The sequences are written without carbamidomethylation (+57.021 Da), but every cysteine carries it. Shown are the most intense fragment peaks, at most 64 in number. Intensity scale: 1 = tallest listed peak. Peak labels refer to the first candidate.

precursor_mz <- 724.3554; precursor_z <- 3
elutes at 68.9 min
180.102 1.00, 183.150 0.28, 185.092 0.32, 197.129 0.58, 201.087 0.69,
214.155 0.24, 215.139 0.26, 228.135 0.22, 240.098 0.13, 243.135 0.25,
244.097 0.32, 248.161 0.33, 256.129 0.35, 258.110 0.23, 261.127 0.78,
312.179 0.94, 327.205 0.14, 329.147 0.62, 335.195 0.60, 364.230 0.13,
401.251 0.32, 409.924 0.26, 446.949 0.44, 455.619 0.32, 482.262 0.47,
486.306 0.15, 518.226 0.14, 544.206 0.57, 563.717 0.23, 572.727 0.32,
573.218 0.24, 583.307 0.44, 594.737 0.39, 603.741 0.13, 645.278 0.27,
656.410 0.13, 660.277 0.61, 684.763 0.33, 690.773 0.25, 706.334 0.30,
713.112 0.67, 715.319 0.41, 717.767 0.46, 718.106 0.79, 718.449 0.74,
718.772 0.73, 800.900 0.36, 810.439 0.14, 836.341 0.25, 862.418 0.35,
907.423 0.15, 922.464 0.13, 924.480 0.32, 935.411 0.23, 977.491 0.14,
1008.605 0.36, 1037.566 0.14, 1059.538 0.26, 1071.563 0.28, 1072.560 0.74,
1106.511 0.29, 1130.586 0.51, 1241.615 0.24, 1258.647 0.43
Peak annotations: 248.161 = y2, 335.195 = y3, 482.262 = y4, 583.307 = y5, 810.439 = y7, 924.480 = y8, 1037.566 = y9, 800.900 = y14^2, 201.087 = b2, 329.147 = b3, 836.341 = b7, 935.411 = b8, 977.491 = y17-NH3^2
Plausible peptides:
1. AEQLEENVQALNNLTFSTK and a sodium ion in place of a proton (+21.982 Da), position not fixed by the fragments, probability 90%

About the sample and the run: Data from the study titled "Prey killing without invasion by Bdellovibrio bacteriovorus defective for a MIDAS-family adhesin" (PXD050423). Proteomics of empty E. coli prey bdelloplasts left after predation by a Bdellovibrio bacteriovorus mutant lacking the MIDAS adhesin gene bd0875. The aim was to show that predator proteins secreted during failed invasion remain in the dead prey. A single enriched sample was analysed. Conditions of this sample: organism: Escherichia coli prey with Bdellovibrio bacteriovorus predator; strain: B. bacteriovorus HD100 Δbd0875 on E. coli S17-1; material: empty bdelloplasts enriched by Percoll gradient; genotype: predator deletion of bd0875 (MIDAS adhesin). The protease used was trypsin. MS/MS on Q Exactive, fragmentation by HCD.